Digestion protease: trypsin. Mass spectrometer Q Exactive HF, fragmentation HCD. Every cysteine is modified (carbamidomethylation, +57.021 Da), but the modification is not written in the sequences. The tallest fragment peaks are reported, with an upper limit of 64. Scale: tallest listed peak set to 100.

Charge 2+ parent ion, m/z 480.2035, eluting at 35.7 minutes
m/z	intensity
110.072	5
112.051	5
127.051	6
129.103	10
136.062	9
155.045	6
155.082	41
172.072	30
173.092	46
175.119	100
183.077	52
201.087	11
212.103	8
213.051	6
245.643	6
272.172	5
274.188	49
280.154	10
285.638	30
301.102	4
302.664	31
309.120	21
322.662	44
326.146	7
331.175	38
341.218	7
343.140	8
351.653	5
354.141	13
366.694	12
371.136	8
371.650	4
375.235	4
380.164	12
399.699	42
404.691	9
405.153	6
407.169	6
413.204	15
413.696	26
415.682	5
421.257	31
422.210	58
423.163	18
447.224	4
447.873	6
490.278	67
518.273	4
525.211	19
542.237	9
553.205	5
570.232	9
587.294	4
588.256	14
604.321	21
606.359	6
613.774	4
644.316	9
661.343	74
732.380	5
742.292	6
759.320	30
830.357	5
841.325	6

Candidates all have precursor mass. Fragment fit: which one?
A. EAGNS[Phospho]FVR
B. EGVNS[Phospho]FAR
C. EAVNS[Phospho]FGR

A.

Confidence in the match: confident, 99%
Peak labels: 172.072: int. GN; 173.092: a2; 175.119: y1; 183.077: b2-H2O; 201.087: b2; 245.643: y4-H3PO4++; 274.188: y2; 302.664: y5-H3PO4++; 331.175: y6-H3PO4++; 343.140: y5-NH3++; 351.653: y5++; 354.141: b4-H2O; 366.694: y7-H3PO4++; 371.650: y6-NH3++; 380.164: y6++; 407.169: y7-NH3++; 415.682: y7++; 421.257: y3; 490.278: y4-H3PO4; 588.256: y4; 604.321: y5-H3PO4; 661.343: y6-H3PO4; 732.380: y7-H3PO4; 742.292: y6-NH3; 759.320: y6; 830.357: y7